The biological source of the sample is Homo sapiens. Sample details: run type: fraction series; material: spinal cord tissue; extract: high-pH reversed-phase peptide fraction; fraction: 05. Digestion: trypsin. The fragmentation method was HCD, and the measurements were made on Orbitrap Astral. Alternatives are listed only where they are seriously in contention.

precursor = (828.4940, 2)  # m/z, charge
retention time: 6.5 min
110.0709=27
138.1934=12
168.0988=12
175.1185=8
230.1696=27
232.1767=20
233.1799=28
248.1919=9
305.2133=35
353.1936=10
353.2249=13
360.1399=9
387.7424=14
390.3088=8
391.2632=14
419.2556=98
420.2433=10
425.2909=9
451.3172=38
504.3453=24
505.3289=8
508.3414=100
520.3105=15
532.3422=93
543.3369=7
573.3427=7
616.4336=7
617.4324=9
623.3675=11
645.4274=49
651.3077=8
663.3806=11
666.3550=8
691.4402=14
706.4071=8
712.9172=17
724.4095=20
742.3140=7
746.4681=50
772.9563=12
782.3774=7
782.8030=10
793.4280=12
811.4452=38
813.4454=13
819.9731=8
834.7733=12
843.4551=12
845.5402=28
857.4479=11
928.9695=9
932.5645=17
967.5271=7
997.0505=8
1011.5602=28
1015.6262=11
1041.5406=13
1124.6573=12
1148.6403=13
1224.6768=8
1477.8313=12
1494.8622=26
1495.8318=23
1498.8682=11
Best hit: (tmtpro)-NLITVSTDGK(tmtpro)
Confidence: firm
Also possible: -
Calculated monoisotopic mass: 1654.9751 Da
Share of listed intensity explained: 58%
Bond coverage: 9 of 9
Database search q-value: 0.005
Protein match: Cytoplasmic dynein 1 intermediate chain 1 (DYNC1I1, O14576)
Residues: 405-414
Stretches of unproven order: none
Marked peaks: {"y1": 451.32, "y2": 508.34, "y3": 623.37, "y4": 724.41, "y5": 811.45, "y7": 1011.56, "y8": 1124.66, "b1": 419.26, "b2": 532.34, "b3": 645.43, "b4": 746.47, "b5": 845.54, "b6": 932.56, "b8": 1148.64, "y4-H2O": 706.41, "y5-H2O": 793.43, "b7-H2O": 1015.63, "a1": 391.26, "a2": 504.35, "a3": 617.43, "prec-NH3 2+": 819.97, "tag ion": 305.21}